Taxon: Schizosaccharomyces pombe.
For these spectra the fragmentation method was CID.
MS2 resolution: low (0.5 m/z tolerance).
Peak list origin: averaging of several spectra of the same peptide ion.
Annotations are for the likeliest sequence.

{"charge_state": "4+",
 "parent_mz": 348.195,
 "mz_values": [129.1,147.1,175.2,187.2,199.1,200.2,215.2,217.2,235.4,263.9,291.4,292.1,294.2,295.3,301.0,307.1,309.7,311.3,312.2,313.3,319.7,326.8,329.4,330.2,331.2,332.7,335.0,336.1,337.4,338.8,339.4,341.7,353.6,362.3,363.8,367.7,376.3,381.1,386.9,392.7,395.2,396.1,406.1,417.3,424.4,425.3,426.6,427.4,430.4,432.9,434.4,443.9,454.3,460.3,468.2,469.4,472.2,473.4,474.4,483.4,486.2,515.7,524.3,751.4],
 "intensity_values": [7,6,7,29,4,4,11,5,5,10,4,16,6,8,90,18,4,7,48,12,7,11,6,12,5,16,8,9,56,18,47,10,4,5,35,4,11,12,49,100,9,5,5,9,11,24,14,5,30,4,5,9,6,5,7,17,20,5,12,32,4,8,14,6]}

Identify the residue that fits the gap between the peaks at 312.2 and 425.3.
Difference 113.1, in line with leucine or isoleucine (L/I) (residue mass 113.1).

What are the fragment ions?
y1 at 175.2; a2 at 187.2; b2 at 215.2; y2-H2O at 294.2; y7³⁺ at 307.1; y2 at 312.2; y5²⁺ at 326.8; y9³⁺ at 392.7; y6²⁺ at 395.2; y3 at 425.3; b7²⁺ at 426.6; y10³⁺ at 430.4; b4-H2O at 454.3; b4 at 472.2; b4 isotope at 473.4; b8-H2O²⁺ at 474.4; b8²⁺ at 483.4; y8²⁺ at 524.3

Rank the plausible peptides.
TLKEEHNIIHR (0.99)